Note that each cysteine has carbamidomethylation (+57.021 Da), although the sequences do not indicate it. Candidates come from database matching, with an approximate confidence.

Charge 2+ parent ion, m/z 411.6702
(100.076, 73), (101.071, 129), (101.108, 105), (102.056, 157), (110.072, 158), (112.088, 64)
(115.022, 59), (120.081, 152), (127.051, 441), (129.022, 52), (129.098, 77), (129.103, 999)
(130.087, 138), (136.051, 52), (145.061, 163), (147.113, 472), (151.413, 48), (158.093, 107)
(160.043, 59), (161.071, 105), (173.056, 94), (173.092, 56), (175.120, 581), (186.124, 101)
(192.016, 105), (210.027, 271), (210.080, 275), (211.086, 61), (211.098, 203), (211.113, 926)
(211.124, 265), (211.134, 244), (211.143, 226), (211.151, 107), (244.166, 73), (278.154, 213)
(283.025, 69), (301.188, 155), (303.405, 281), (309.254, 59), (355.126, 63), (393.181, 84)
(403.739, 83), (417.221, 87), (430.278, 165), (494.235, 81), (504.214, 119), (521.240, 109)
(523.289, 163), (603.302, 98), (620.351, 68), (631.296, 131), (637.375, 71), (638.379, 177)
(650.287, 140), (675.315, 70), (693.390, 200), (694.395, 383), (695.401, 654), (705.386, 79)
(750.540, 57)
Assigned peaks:
ion	m/z
y1	147.113
y2	278.154
y3	393.181
y4	521.240
y5	650.287
b2	173.056
y1-H2O	129.103
y1-NH3	130.087
y4-NH3	504.214
a2	145.061
Q immonium	101.071
K immonium	101.108
E immonium	102.056
Rank 1: GDEQDMK [highly likely, 90%]
Precursor mass error: +4.0 ppm | Intensity explained: 26% | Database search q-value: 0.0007 | Protein match: LD05679p (Lipt1, Q8SX78) | Taxon: Drosophila melanogaster | Residues whose order the peaks leave open: G1-D2

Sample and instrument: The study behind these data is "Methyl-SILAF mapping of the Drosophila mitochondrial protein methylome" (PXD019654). Organism(s): Drosophila melanogaster. Proteins were subjected to digestion with trypsin. Frag. method: HCD.